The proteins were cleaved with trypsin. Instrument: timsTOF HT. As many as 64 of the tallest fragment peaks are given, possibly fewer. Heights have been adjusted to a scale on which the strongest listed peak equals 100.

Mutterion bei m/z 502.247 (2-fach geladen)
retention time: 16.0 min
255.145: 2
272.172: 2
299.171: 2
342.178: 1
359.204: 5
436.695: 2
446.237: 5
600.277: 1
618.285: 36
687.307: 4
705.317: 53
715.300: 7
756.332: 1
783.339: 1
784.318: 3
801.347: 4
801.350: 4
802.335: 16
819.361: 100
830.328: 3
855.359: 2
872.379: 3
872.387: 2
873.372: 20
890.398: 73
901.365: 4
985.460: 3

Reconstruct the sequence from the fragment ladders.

The uncharged mass of the precursor at m/z 502.247 (2+) is 1002.479 Da.

Reading the y ions from the C-terminus, with water plus a proton (19.018) as the start:
y2 272.172: +253.154 = a mass that would fit P + R
y3 359.204: +87.032 = S
y4 446.237: +87.033 = S
y6 618.285: +172.048 = a mass that would fit D + G
y7 705.317: +87.032 = S
y8 819.361: +114.044 = N
y9 890.398: +71.037 = A
Last y ion to whole peptide (MH+): 113.09 = L/I

What the steps support is LANS[172.048]SS[253.154]; they leave the rest open. I and L are not distinguished.

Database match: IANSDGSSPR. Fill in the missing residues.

172.048: DG, 172.048 by calculation
253.154: PR, 253.154 by calculation
Peptide mass: 1002.473 Da (calculated).

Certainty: confident, 99%
Explained peaks:
272.172  y2
359.204  y3
446.237  y4
618.285  y6
705.317  y7
819.361  y8
890.398  y9
299.171  b3
255.145  y2-NH3
342.178  y3-NH3
600.277  y6-H2O
687.307  y7-H2O
801.350  y8-H2O
802.335  y8-NH3
872.387  y9-H2O
873.372  y9-NH3
436.695  y9-H2O++